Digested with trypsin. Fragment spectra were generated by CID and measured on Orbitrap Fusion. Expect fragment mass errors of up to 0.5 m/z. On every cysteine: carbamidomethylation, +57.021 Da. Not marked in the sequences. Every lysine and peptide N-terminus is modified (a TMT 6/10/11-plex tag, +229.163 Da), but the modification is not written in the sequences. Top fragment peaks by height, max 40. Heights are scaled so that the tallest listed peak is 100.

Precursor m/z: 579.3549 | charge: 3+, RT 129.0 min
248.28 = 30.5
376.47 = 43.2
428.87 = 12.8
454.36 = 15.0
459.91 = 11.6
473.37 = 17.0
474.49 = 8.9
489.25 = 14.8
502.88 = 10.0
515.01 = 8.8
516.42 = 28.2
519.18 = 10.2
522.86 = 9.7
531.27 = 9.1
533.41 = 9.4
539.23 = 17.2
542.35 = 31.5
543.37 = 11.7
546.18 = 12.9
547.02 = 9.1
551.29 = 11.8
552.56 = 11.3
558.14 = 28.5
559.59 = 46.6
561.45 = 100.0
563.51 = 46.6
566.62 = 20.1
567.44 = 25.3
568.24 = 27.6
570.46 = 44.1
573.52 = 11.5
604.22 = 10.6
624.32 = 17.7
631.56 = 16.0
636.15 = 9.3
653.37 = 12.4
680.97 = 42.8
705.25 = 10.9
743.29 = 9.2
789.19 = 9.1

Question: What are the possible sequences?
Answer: PFGLVINLNYK (prob. 99%)

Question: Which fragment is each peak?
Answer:
y1 376.47
b6^2 428.87
b3 531.27
y2 539.23
b8^2 542.35
prec-H2O^3 573.52
y3 653.37
b10^2 680.97
b5 743.29

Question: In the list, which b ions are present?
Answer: b3, b5, b6, b8 and b10.

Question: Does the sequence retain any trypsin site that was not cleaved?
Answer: No site was missed.

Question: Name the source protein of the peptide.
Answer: Translocon-associated protein subunit alpha (SSR1, P43307), residues 168 to 178.

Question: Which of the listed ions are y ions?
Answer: y1, y2 and y3.